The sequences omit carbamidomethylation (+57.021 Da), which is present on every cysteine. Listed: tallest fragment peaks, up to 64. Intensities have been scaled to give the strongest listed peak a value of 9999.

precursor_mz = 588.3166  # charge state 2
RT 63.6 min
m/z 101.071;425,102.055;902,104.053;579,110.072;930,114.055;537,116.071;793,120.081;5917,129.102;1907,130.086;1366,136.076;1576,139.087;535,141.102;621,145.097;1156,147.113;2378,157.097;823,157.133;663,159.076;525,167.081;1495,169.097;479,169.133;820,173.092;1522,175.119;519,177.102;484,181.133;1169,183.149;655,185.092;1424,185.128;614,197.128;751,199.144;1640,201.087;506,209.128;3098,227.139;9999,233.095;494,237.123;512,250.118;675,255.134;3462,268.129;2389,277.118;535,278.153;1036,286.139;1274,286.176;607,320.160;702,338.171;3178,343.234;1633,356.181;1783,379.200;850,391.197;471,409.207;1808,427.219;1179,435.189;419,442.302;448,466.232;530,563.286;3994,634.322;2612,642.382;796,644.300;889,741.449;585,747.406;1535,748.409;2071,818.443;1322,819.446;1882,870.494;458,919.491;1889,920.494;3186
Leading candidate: TGFEVAEVPVK
Reliability: 0.99
Chemical formula: C54H86N12O17
Calculated monoisotopic mass: 1174.6234 Da
Precursor error: -4.0 ppm
Bonds covered: 8 of 10
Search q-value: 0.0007
Protein: Bm4224 (Bm1_35785, A0A0I9N4F5)
Residues: 12-22
Observed mass: 1174.619 Da
Stretches of unproven order: T1-G2, P9-V10
Matched peaks: imm E (102.055), imm F (120.081), y1-H2O (129.102), y1-NH3 (130.086), y1 (147.113), b2 (159.076), a3 (278.153), y5(2+) (286.176), y3 (343.234), b4 (435.189), y4 (442.302), y6 (642.382), y7 (741.449), y8 (870.494)

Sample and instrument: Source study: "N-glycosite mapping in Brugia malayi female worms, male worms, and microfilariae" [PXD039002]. The analysed material came from Brugia malayi. Sample details: material: microfilariae; time: microfilariae; treatment: PNGase F deglycosylation in 18O water; extract: total tryptic peptides (no enrichment). The proteins had been digested by trypsin. Which instrument and fragmentation? Q Exactive and HCD.